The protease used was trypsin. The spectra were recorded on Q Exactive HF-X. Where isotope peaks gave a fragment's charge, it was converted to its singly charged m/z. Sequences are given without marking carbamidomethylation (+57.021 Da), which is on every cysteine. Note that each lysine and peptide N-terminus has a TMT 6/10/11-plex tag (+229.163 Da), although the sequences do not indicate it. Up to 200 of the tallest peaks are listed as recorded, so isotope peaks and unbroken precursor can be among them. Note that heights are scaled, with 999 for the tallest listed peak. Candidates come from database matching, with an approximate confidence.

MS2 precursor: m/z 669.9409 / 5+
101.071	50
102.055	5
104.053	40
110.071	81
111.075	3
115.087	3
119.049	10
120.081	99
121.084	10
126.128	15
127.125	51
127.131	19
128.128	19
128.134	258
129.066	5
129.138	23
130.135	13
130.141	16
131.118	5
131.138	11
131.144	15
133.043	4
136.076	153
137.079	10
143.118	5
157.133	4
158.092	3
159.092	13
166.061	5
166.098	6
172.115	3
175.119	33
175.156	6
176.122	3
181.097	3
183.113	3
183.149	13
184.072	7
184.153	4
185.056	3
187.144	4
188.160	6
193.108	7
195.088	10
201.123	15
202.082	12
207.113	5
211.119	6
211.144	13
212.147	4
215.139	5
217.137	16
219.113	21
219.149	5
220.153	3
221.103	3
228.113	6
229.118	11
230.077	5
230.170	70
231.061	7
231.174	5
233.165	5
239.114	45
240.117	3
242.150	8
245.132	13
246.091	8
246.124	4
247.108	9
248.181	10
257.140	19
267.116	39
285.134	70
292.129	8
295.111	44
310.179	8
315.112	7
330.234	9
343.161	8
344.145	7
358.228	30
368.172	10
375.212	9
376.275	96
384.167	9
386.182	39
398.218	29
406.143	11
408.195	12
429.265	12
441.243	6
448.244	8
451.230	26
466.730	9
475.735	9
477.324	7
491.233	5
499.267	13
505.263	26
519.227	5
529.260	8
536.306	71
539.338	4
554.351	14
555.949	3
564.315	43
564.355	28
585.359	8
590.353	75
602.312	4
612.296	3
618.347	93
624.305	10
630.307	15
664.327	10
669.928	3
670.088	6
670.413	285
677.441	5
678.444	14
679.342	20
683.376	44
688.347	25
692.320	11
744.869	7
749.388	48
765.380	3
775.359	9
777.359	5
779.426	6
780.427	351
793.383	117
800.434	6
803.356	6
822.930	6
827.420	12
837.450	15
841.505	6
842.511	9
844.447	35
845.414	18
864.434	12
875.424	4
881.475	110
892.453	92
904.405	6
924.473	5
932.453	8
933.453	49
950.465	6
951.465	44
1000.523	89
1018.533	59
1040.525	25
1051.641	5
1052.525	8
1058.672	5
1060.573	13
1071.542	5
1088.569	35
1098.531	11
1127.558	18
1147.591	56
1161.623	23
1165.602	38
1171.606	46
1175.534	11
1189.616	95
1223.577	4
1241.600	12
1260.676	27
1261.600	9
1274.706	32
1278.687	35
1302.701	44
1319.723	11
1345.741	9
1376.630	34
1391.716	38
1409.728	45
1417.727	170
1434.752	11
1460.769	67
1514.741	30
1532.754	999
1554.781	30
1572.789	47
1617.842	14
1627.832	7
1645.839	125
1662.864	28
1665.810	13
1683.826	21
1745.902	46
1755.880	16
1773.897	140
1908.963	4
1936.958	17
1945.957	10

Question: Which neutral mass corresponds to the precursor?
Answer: Subtract 1.00728 from the m/z and multiply the result by 5: 3344.668 Da.

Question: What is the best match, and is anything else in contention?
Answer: QAGSDRPFTLDDLQYMIFHTPFCK
Est. probability: 0.99
Close rivals: none

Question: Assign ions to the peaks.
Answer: 101.071 Imm-Q | 104.053 Imm-M | 110.071 Imm-H | 111.075 Imm-H M+1 | 120.081 Imm-F | 121.084 Imm-F M+1 | 126.128 reporter ion | 127.125 reporter ion | 127.131 reporter ion | 128.128 reporter ion | 128.134 reporter ion | 129.066 internal-AG | 129.138 reporter ion | 130.135 reporter ion | 130.141 reporter ion | 131.138 reporter ion | 131.144 reporter ion | 133.043 Imm-C(cam) | 136.076 Imm-Y | 137.079 Imm-Y M+1 | 187.144 internal-TL-CO | 201.123 internal-LD-CO | 211.119 internal-HT-CO | 215.139 internal-TL | 217.137 internal-MI-CO | 221.103 internal-HT-H2O | 229.118 internal-LD | 230.170 whole tag | 231.061 internal-DD | 231.174 whole tag M+1 | 239.114 internal-HT | 240.117 internal-HT M+1 | 242.150 internal-LQ | 245.132 internal-MI | 257.140 internal-FH-CO | 267.116 internal-YM-CO | 285.134 internal-FH | 292.129 internal-QY | 295.111 internal-YM | 330.234 a1+ | 344.145 internal-LDD | 358.228 b1+ | 368.172 internal-FHT-H2O | 376.275 y1+ | 386.182 internal-FHT | 398.218 internal-IFH | 408.195 internal-YMI | 429.265 b2+ | 441.243 y5++ | 499.267 internal-IFHT | 529.260 internal-MIFH | 536.306 y2+ | 683.376 y3+ | 688.347 b5+ | 780.427 y4+ | 827.420 b6-NH3+ | 844.447 b6+ | 881.475 y5+ | 924.473 b7-NH3+ | 1000.523 y6-H2O+ | 1018.533 y6+ | 1060.573 a8+ | 1071.542 b8-NH3+ | 1088.569 b8+ | 1147.591 y7-H2O+ | 1161.623 a9+ | 1165.602 y7+ | 1171.606 b9-H2O+ | 1189.616 b9+ | 1260.676 y8-H2O+ | 1274.706 a10+ | 1278.687 y8+ | 1302.701 b10+ | 1391.716 y9-H2O+ | 1409.728 y9+ | 1417.727 b11+ | 1514.741 b12-H2O+ | 1532.754 b12+ | 1554.781 y10-H2O+ | 1572.789 y10+ | 1617.842 a13+ | 1627.832 b13-H2O+ | 1645.839 b13+ | 1683.826 y11-NH3+ | 1745.902 a14+ | 1755.880 b14-H2O+ | 1773.897 b14+ | 1908.963 a15+ | 1936.958 b15+

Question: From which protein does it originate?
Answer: Hydroxymethylglutaryl-CoA synthase, mitochondrial (HMGCS2, P54868), residues 283 to 306.

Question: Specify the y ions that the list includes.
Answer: y1, y2, y3, y4, y5, y6, y7, y8, y9 and y10.